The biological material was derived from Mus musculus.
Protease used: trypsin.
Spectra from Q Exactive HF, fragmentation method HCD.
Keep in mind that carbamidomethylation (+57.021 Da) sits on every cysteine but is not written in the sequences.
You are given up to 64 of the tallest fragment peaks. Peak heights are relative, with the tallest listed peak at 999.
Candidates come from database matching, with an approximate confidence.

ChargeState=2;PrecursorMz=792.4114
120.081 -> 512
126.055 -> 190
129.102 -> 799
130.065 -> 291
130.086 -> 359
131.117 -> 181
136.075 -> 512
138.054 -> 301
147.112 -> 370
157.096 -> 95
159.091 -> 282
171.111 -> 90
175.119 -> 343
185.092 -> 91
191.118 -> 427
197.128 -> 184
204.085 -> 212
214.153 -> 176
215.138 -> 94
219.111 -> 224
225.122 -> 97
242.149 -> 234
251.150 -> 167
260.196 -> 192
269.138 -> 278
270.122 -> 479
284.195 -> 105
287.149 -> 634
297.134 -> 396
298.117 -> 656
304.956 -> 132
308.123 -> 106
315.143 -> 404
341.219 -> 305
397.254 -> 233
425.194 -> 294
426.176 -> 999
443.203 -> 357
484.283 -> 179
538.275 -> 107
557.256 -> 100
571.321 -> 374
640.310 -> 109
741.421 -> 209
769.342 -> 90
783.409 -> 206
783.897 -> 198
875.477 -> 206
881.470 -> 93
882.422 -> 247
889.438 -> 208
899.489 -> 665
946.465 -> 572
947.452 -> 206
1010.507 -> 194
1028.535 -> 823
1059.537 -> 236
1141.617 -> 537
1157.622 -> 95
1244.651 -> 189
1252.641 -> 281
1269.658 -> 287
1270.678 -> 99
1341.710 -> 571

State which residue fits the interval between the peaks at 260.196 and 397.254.
Observed difference: 137.058. Matching residue: histidine (H). Residue mass: 137.059.

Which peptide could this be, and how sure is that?
QWQIEGTGISSHLK (prob. 99%)

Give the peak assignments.
147.112 y1, 260.196 y2, 397.254 y3, 484.283 y4, 571.321 y5, 741.421 y7, 899.489 y9, 1028.535 y10, 1141.617 y11, 315.143 b2, 443.203 b3, 129.102 y1-H2O, 130.086 y1-NH3, 881.470 y9-H2O, 1252.641 y12-NH3, 297.134 b2-H2O, 298.117 b2-NH3, 425.194 b3-H2O, 426.176 b3-NH3, 538.275 b4-H2O, 287.149 a2, 783.409 precursor-H2O 2+, 783.897 precursor-NH3 2+, 171.111 int(GI), 214.153 int(QI-CO), 242.149 int(QI), 251.150 int(HL), 159.091 imm(W)